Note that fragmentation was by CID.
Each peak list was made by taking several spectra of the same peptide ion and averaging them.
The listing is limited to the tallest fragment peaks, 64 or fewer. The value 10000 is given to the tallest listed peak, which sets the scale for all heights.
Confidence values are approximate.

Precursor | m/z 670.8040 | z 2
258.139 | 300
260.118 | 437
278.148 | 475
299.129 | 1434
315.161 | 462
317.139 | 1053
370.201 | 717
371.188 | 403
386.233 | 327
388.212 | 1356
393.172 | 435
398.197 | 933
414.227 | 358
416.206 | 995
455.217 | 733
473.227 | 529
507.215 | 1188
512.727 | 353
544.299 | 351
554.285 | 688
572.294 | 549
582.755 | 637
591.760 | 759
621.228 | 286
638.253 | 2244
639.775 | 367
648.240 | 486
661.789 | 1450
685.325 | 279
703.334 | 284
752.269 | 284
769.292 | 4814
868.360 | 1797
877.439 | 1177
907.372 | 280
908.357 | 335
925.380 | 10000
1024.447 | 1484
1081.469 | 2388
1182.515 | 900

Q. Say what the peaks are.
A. 278.15 = y2 +MK, 393.17 = y3 +D, 507.22 = y4 +N, 638.25 = y5 +M, 769.29 = y6 +M, 868.36 = y7 +V, 925.38 = y8 +G, 1024.45 = y9 +V, 512.73 = y9²⁺, 1081.47 = y10 +G, 1182.52 = y11 +T, 591.76 = y11²⁺, 260.12 = b3 +SAT, 317.14 = b4 +G, 416.21 = b5 +V, 473.23 = b6 +G, 572.29 = b7 +V, 703.33 = b8 +M, 621.23 = y5-NH3, 752.27 = y6-NH3, 907.37 = y8-H2O, 908.36 = y8-NH3, 582.76 = y11-H2O²⁺, 299.13 = b4-H2O, 398.20 = b5-H2O, 455.22 = b6-H2O, 554.29 = b7-H2O, 685.33 = b8-H2O, 388.21 = a5, 544.30 = a7, 661.79 = precursor-H2O²⁺, 258.14 = internal-TGV, 315.16 = internal-TGVG

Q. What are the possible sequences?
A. SATGVGVMMNDMK
How sure: 99%

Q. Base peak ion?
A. m/z 925.380 is labelled y8, which refers to the last 8 residues (GVMMNDMK), charge 1+.